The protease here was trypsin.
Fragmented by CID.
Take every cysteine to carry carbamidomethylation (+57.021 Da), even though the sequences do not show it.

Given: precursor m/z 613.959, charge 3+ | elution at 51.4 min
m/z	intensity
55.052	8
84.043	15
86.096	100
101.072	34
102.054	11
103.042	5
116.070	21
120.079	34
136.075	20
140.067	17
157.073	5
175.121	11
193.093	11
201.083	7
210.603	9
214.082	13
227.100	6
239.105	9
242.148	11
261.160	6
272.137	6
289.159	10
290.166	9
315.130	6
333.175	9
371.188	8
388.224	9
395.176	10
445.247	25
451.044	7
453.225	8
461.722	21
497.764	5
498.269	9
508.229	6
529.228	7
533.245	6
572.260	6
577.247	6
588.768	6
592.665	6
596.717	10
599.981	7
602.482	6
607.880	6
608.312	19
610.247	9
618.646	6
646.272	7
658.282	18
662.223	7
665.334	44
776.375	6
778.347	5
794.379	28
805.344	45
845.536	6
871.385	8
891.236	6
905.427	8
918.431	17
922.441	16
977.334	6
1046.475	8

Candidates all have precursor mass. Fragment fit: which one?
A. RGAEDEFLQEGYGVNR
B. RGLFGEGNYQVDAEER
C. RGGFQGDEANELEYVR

A fits best.

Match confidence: 99%
Interpreted peaks: 84.043 -> Imm-E-H2O, 86.096 -> Imm-L/I, 101.072 -> Imm-Q, 102.054 -> Imm-E, 120.079 -> Imm-F, 136.075 -> Imm-Y, 175.121 -> y1, 242.148 -> internal LQ, 261.160 -> internal FL, 272.137 -> y2-NH3, 289.159 -> y2, 315.130 -> internal QEG, 333.175 -> y6^2+, 371.188 -> internal LQE, 388.224 -> y3, 445.247 -> y4, 461.722 -> y8^2+, 529.228 -> b5, 608.312 -> y5, 658.282 -> b6, 665.334 -> y6, 776.375 -> y7-H2O, 778.347 -> y13^2+, 794.379 -> y7, 805.344 -> b7, 905.427 -> y8-NH3, 918.431 -> b8, 922.441 -> y8, 1046.475 -> b9